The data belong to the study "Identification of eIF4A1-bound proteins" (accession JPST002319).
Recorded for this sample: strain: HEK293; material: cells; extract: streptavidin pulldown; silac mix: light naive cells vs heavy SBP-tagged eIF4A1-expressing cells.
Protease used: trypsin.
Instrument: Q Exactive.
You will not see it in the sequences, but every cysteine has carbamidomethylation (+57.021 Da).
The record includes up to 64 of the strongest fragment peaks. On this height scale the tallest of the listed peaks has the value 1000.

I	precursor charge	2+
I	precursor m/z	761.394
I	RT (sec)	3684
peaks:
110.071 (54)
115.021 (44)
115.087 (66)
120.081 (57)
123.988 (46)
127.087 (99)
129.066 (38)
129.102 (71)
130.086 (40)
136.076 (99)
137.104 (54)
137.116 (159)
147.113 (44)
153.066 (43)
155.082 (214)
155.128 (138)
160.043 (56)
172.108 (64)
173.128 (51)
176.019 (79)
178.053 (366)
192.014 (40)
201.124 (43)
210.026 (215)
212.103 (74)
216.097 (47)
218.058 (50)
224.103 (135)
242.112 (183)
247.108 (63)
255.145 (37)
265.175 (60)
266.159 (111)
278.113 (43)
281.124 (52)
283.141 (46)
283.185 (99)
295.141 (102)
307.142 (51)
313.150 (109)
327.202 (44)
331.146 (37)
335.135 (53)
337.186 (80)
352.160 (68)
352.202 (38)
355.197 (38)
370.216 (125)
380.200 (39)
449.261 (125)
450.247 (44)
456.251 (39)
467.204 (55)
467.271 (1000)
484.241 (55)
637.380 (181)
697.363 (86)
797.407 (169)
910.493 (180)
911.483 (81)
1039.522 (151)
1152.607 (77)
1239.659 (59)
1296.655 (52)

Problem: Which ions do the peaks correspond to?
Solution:
155.128 → y1+ +K[+8.0142]
283.185 → y2+ +Q
370.216 → y3+ +S
467.271 → y4+ +P
637.380 → y6+ +GL
797.407 → y7+ +C
910.493 → y8+ +L
1039.522 → y9+ +E
1152.607 → y10+ +L
1239.659 → y11+ +S
1296.655 → y12+ +G
697.363 → y13++ +P
129.066 → b2+ +AG
283.141 → b4+ +PG
137.116 → y1-H2O+
265.175 → y2-H2O+
266.159 → y2-NH3+
352.202 → y3-H2O+
449.261 → y4-H2O+
450.247 → y4-NH3+
352.160 → b5-H2O+
255.145 → a4+
127.087 → GP-CO internal
155.082 → GP internal
173.128 → SL-CO internal
201.124 → SL internal
212.103 → GPG internal
216.097 → SQ internal
218.058 → CG internal
224.103 → PGS-H2O internal
242.112 → PGS internal
295.141 → PSQ-H2O internal
313.150 → PSQ internal
331.146 → LCG internal
355.197 → PGSL internal
484.241 → PGSLE internal

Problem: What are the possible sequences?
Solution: AGPGSLELCGLPSQK[+8.0142]
Confidence: confident, 99%

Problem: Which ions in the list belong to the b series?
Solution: b2 and b4.